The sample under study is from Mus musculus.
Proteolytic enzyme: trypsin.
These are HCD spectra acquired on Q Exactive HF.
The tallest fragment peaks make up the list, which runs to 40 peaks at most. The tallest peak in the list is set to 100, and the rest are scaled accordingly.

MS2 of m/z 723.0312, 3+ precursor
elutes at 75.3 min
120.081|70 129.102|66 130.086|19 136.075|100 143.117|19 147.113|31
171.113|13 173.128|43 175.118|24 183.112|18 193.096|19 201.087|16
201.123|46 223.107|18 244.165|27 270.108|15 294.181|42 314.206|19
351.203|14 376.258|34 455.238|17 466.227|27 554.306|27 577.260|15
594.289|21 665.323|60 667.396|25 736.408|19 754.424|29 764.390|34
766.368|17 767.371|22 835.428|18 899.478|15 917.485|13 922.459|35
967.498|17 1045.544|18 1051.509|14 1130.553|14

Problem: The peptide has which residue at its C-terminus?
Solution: K = lysine.

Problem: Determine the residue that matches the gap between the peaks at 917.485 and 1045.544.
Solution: The distance between the peaks is 128.059, which fits the residue mass of glutamine (Q), 128.059.

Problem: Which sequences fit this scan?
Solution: GIFHVLSYQAESAVAQGDFK
Certainty: 99%
Alternatives: n/a

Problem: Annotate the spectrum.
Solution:
120.081 imm(F)
129.102 y1-H2O+
130.086 y1-NH3+
136.075 imm(Y)
143.117 a2+
147.113 y1+
171.113 b2+
173.128 int(LS-CO)
183.112 int(LS-H2O)
201.087 int(AE)
201.123 int(LS)
294.181 y2+
455.238 b4+
466.227 y4+
554.306 b5+
577.260 y5-NH3+
594.289 y5+
665.323 y6+
667.396 b6+
736.408 b7-H2O+
754.424 b7+
764.390 y7+
835.428 y8+
899.478 b8-H2O+
917.485 b8+
922.459 y9+
1045.544 b9+
1051.509 y10+